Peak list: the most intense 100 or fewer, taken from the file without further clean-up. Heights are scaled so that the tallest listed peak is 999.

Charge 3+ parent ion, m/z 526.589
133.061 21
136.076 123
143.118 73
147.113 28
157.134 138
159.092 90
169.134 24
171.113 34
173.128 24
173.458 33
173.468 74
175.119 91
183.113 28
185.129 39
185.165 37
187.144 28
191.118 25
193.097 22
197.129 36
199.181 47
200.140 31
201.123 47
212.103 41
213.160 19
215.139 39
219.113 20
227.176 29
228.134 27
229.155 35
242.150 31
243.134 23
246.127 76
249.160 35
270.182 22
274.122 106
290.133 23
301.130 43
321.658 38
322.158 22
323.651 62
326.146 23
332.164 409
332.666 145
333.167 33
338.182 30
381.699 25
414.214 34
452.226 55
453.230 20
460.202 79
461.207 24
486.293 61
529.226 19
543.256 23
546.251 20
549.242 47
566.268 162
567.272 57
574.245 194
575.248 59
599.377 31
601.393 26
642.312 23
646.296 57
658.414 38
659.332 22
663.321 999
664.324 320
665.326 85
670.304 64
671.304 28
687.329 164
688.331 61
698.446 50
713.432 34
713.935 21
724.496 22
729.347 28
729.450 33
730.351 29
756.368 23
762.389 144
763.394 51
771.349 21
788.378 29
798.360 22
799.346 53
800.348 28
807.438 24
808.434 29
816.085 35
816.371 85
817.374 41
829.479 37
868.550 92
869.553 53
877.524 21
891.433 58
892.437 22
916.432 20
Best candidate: C(+57.02)LWNIEVPNNYR, very strong
Chemical formula: C70H104N20O20S
Calculated mass: 1576.7456 Da
Backbone bonds with an ion: 10 of 11
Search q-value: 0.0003
Neutral mass: 1576.745 Da
Residues whose order the peaks leave open: C1-L2
Peak labels:
ion	m/z
y5	663.321
y5(2+)	332.164
y5 isotope	664.324
b4	574.245
b5	687.329
y4	566.268
y5(2+) isotope	332.666
y6	762.389
immonium Y	136.076
b2	274.122
y1	175.119
immonium W	159.092
y5 2nd isotope	665.326
b6	816.371
b3	460.202
a2	246.127
b5-NH3	670.304
y5-NH3(2+)	323.651
b5 isotope	688.331
b4 isotope	575.248
y7	891.433
y5-NH3	646.296
y4 isotope	567.272
y3	452.226
b6-NH3	799.346
y6 isotope	763.394
y4-NH3	549.242
internal-WN	301.130
internal-PN	212.103
b6 isotope	817.374
internal-IE-CO	215.139
internal-VP	197.129
internal-LWN	414.214
y5(2+) 2nd isotope	333.167
internal-NI-CO	200.140
y2	338.182
a6	788.378
b6-NH3 isotope	800.348
b5-NH3 isotope	671.304
internal-NI	228.134
y6(2+)	381.699
b3 isotope	461.207
internal-VP-CO	169.134
internal-WNIE	543.256
internal-IE	243.134
internal-PNN	326.146
a5	659.332
y7 isotope	892.437
b6-H2O	798.360
y3 isotope	453.230
a4	546.251

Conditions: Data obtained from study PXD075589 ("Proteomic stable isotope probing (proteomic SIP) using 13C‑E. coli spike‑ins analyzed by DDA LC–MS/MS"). Conditions of this sample: organism: mouse gut microbiome with Escherichia coli spike-in; material: feces peptides spiked with E. coli peptides; treatment: 13C-labeled E. coli peptide spike-in; dose: 2 atom% 13C. Protein cleavage by trypsin. The mass spectrometer used was Orbitrap Fusion, with HCD as the fragmentation method.